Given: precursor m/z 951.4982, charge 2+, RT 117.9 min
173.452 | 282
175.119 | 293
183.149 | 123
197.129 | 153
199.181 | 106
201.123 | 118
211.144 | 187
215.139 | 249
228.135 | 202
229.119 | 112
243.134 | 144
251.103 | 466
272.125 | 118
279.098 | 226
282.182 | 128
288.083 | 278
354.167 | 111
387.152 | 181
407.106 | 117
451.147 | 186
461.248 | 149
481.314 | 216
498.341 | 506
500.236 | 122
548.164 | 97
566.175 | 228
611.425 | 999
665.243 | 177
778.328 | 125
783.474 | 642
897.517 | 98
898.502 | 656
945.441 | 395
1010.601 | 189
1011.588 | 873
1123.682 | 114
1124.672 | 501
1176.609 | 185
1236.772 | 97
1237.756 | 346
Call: DYDGDVLIIN(+0.98)GDIPLIR
Est. probability: 99%
Modifications: deamidation on N10 | Calculated monoisotopic mass: 1900.9782 Da | Precursor mass error: +1.9 ppm | Cleavages seen: 11 of 16 | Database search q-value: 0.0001 | From protein: Bifunctional protein GlmU (glmU, Q8RHM3) | Species: Fusobacterium nucleatum
Ions assigned: y1 = 175.119 | int IP-CO = 183.149 | int IN(+0.98)-CO = 201.123 | int IP = 211.144 | int IN(+0.98) = 229.119 | a2 = 251.103 | int GDV = 272.125 | b2 = 279.098 | int DGD = 288.083 | int DGDV = 387.152 | b4 = 451.147 | y4-NH3 = 481.314 | y4 = 498.341 | b5-H2O = 548.164 | b5 = 566.175 | y5 = 611.425 | b6 = 665.243 | b7 = 778.328 | y7 = 783.474 | y8 = 898.502 | y9 = 1011.588 | y10 = 1124.672 | y11 = 1237.756

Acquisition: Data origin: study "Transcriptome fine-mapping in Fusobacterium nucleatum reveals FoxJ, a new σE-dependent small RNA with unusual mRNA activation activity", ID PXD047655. Sample organism: Fusobacterium nucleatum subsp. nucleatum ATCC 23726. Sample details: strain: ATCC 23726; material: cells; genome: NZ_CP028109.1. Proteolysis: trypsin. Measured on Orbitrap Fusion (HCD).